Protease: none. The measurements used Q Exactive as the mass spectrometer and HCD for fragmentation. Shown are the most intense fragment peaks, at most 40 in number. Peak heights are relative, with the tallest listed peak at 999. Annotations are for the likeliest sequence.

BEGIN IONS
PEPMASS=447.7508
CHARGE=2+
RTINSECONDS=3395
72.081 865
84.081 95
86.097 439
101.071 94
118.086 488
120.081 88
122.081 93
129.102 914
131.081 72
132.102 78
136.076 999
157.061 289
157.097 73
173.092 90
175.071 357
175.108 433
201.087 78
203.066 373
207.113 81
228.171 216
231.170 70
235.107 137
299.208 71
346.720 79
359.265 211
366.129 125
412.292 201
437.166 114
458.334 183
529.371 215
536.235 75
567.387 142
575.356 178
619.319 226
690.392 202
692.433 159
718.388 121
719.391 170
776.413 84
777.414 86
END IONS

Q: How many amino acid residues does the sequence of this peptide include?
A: Residue count: 8.

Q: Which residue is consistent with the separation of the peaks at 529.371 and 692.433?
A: The separation is 163.062, consistent with tyrosine (Y) at residue mass 163.063.

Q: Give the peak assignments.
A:
- 118.086: y1 +V
- 231.170: y2 +I
- 359.265: y3 +K
- 458.334: y4 +V
- 529.371: y5 +A
- 692.433: y6 +Y
- 346.720: y6(2+)
- 203.066: b2 +SD
- 366.129: b3 +Y
- 437.166: b4 +A
- 536.235: b5 +V
- 777.414: b7 +KI
- 175.071: a2
- 207.113: internal YA-CO
- 228.171: internal VK
- 235.107: internal YA
- 299.208: internal AVK
- 412.292: internal AVKI
- 72.081: V immonium
- 84.081: K-NH3 immonium
- 86.097: L/I immonium
- 136.076: Y immonium

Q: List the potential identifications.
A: SDYAVKIV
Confidence: 99%
Alternatives: nothing close

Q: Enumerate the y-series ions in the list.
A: y1, y2, y3, y4, y5 and y6.